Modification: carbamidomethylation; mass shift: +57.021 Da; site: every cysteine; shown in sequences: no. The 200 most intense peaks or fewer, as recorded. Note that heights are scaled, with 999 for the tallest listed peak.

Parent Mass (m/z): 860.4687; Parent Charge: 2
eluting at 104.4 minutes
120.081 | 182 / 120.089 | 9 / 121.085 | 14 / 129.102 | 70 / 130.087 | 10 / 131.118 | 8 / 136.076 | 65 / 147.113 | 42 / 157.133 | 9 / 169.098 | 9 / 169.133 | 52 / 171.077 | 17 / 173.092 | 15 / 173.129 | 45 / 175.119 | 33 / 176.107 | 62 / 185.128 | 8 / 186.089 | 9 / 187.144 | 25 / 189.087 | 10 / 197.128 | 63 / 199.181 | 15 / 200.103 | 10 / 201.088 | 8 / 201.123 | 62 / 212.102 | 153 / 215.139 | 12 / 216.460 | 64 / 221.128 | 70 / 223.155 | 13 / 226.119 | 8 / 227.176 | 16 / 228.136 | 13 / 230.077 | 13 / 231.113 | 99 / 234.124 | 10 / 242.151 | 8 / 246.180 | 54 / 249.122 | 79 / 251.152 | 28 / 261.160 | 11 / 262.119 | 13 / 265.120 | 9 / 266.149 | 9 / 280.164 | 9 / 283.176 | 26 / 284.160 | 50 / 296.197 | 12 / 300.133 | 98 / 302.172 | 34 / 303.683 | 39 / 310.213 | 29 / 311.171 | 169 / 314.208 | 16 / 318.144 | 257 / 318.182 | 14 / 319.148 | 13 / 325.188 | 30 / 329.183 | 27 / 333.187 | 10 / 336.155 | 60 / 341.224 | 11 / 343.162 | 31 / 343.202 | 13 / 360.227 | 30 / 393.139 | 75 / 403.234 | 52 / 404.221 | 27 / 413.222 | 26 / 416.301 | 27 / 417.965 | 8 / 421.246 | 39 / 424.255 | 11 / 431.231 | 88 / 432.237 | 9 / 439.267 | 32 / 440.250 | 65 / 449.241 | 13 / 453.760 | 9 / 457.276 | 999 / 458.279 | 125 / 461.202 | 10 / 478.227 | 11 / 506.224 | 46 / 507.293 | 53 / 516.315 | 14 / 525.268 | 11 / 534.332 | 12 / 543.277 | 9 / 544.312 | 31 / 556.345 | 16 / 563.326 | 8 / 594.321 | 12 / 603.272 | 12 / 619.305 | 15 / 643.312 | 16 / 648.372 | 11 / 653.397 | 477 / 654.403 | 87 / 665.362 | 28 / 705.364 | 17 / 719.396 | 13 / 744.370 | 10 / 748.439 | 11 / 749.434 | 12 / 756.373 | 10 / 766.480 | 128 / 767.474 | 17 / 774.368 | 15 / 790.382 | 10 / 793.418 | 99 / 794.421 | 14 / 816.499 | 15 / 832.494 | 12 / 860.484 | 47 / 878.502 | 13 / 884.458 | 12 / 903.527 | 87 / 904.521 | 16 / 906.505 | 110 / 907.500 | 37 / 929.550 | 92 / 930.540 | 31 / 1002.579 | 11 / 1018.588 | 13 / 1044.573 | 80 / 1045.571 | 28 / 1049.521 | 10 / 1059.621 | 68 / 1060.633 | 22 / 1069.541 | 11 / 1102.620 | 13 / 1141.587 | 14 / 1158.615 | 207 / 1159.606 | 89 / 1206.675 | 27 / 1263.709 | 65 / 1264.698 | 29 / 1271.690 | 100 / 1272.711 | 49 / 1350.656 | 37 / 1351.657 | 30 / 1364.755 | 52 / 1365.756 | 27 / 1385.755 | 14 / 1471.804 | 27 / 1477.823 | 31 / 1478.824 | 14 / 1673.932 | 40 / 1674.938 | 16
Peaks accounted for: 147.113 y1 +K | 246.180 y2 +V | 360.227 y3 +N | 457.276 y4 +P | 556.345 y5 +V | 653.397 y6 +P | 766.480 y7 +L | 929.550 y8 +Y | 1044.573 y9 +D | 1158.615 y10 +N | 1271.690 y11 +L | 1471.804 y13 +SL | 249.122 b2 +FT | 336.155 b3 +S | 449.241 b4 +L | 129.102 y1-18 | 130.087 y1-17 | 343.202 y3-17 | 439.267 y4-18 | 440.250 y4-17 | 1141.587 y10-17 | 231.113 b2-18 | 318.144 b3-18 | 431.231 b4-18 | 544.312 b5-18 | 774.368 b7-17 | 1049.521 b9-18 | 221.128 a2 | 421.246 a4 | 169.133 PV-28 internal | 171.077 TS-18 internal | 173.129 SL-28 internal | 189.087 TS internal | 197.128 PV internal | 199.181 LL-28 internal | 201.123 SL internal | 212.102 PN internal | 227.176 LL internal | 228.136 LN internal | 230.077 ND internal | 284.160 TSL-18 internal | 296.197 SLL-18 internal | 302.172 TSL internal | 310.213 LPV internal | 311.171 VPN internal | 314.208 SLL internal | 343.162 LND internal | 393.139 NDY internal | 506.224 LNDY internal | 507.293 PVPNV internal | 120.081 immonium F | 136.076 immonium Y | 121.085 immonium F isotope | 319.148 b3-18 isotope | 432.237 b4-18 isotope | 458.279 y4 isotope | 654.403 y6 isotope | 1045.571 y9 isotope
Potential peptides: {"FTSLLNDYLPVPNVK": "very high"}
Mods: none | Chemical formula: C81H126N18O23 | Bonds covered: 13 of 14 | From protein: Fructokinase (IGS65_009250, A0AAX1K2U0) | Taxon: Streptococcus mutans

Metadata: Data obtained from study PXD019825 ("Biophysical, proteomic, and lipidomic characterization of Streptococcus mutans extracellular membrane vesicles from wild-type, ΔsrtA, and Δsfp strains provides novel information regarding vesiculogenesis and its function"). Sample from Streptococcus mutans serotype C. Experimental condition: material: cytoplasmic membrane; medium: Terleckyj defined medium; genotype: wild type. The protease here was trypsin. Acquired on Q Exactive HF.